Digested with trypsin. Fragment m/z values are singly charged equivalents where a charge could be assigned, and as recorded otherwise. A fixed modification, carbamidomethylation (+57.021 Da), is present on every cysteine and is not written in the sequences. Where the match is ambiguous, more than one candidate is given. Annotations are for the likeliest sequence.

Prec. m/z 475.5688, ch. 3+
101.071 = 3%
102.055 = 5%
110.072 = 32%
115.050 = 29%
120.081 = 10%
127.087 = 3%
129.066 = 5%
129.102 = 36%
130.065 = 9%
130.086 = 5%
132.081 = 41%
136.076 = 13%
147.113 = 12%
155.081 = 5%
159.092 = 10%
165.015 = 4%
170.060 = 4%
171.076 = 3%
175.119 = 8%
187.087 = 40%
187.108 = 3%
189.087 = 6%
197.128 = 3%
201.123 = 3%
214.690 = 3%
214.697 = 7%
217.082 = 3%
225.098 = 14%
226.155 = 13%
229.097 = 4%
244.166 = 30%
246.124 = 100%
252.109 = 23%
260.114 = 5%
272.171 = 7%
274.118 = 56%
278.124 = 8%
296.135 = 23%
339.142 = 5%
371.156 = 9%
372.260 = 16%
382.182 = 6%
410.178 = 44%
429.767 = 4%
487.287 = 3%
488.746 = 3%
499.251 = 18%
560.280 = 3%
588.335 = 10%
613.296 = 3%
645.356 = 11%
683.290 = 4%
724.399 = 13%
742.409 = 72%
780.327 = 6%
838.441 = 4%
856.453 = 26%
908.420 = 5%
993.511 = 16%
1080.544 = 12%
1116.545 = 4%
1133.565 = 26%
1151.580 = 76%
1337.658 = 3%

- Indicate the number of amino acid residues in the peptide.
  13 amino acid residues.

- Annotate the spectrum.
  147.113 is y1 +K, 244.166 is y2 +P, 372.260 is y3 +K, 487.287 is y4 +D, 588.335 is y5 +T, 645.356 is y6 +G, 742.409 is y7 +P, 856.453 is y8 +N, 993.511 is y9 +H, 1080.544 is y10 +S, 1151.580 is y11 +A, 1337.658 is y12 +W, 274.118 is b2 +SW, 683.290 is b6, 129.102 is y1-H2O, 130.086 is y1-NH3, 226.155 is y2-H2O, 724.399 is y7-H2O, 838.441 is y8-H2O, 488.746 is y9-NH3 2+, 1133.565 is y11-H2O, 410.178 is b8-H2O 2+, 246.124 is a2, 127.087 is int PG-CO, 155.081 is int PG, 189.087 is int TD-CO, 217.082 is int TD, 225.098 is int SH, 252.109 is int HN, 278.124 is int ASH-H2O, 296.135 is int ASH, 339.142 is int SHN, 371.156 is int PGTD, 499.251 is int PGTDK, 110.072 is imm(H), 159.092 is imm(W)

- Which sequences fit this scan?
  SWASHNPGTDKPK - 99%

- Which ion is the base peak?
  The peak at m/z 246.124 belongs to a2, i.e. the first 2 residues (SW), charge 1+, minus CO.

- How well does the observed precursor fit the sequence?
  We calculate m/z 475.5688, so the error is +0.1 ppm.

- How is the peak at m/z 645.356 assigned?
  Identity of m/z 645.356: y6 - the last 6 residues (GTDKPK), charge 1+.